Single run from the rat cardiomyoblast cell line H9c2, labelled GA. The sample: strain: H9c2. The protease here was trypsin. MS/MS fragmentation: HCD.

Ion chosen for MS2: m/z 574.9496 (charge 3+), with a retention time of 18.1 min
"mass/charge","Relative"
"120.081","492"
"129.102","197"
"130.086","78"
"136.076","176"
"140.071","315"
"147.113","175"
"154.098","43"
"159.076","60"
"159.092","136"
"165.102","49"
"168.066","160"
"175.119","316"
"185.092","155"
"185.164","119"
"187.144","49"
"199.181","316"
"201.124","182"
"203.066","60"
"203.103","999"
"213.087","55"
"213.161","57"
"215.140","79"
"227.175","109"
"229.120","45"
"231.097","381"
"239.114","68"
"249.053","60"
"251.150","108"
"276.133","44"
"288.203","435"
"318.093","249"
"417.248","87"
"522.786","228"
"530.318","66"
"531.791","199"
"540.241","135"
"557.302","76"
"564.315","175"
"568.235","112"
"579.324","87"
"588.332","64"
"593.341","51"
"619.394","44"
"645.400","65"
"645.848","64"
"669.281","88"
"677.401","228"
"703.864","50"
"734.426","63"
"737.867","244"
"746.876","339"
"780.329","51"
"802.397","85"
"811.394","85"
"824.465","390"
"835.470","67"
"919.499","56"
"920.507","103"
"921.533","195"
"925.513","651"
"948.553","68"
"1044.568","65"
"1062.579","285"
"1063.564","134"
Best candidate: TESDDLHTFLFEIR
Reliability: 0.99
Competing matches: none
Mods: none; Chemical formula: C77H115N19O26; Theoretical neutral mass: 1721.8261 Da; Error: +0.5 ppm; Intensity explained: 64%; Cleavages seen: 12 of 13
Assignments: 175.119 y1 | 288.203 y2 | 417.248 y3 | 564.315 y4 | 677.401 y5 | 824.465 y6 | 925.513 y7 | 1062.579 y8 | 531.791 y8^2 | 588.332 y9^2 | 645.848 y10^2 | 746.876 y12^2 | 811.394 y13^2 | 231.097 b2 | 1044.568 y8-18 | 522.786 y8-18^2 | 579.324 y9-18^2 | 737.867 y12-18^2 | 802.397 y13-18^2 | 213.087 b2-18 | 203.103 a2 | 201.124 int DL-28 | 203.066 int SD | 229.120 int DL | 239.114 int HT | 251.150 int LH | 318.093 int SDD | 120.081 F immonium